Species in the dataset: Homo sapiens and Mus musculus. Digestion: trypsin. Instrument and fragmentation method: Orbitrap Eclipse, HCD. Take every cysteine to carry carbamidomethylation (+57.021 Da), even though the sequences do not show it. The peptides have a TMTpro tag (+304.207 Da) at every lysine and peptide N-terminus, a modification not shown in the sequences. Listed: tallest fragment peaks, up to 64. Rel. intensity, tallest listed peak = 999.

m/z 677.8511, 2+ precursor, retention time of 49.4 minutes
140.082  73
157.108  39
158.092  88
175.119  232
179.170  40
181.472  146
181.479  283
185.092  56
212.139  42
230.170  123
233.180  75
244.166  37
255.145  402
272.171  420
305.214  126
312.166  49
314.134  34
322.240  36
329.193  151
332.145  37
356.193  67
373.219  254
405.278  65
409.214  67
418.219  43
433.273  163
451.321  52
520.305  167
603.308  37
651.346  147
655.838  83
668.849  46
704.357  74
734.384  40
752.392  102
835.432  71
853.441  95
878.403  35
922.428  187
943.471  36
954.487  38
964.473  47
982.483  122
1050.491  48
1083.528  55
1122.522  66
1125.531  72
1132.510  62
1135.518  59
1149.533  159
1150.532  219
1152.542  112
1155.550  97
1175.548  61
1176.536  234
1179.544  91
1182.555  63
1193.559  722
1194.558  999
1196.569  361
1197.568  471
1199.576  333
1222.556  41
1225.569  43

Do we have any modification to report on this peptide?
None.

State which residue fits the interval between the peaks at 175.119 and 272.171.
gap=97.052; residue=proline (P); residue mass=97.053

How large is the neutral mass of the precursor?
1353.688 Da, from (m/z − 1.00728) × 2.

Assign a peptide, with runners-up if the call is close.
QSMTTETPR 99%

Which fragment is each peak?
157.108 y1-H2O, 158.092 y1-NH3, 175.119 y1, 255.145 y2-NH3, 272.171 y2, 305.214 tag ion, 314.134 internal TTE-H2O, 332.145 internal TTE, 356.193 y3-NH3, 373.219 y3, 405.278 a1, 433.273 b1, 520.305 b2, 603.308 y5, 651.346 b3, 668.849 p-H2O++, 704.357 y6, 734.384 b4-H2O, 752.392 b4, 835.432 b5-H2O, 853.441 b5, 922.428 y8, 954.487 a6, 964.473 b6-H2O, 982.483 b6, 1083.528 b7

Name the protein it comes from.
PHD finger protein 3 (Phf3, B2RQG2, Mus musculus), residues 477 to 485.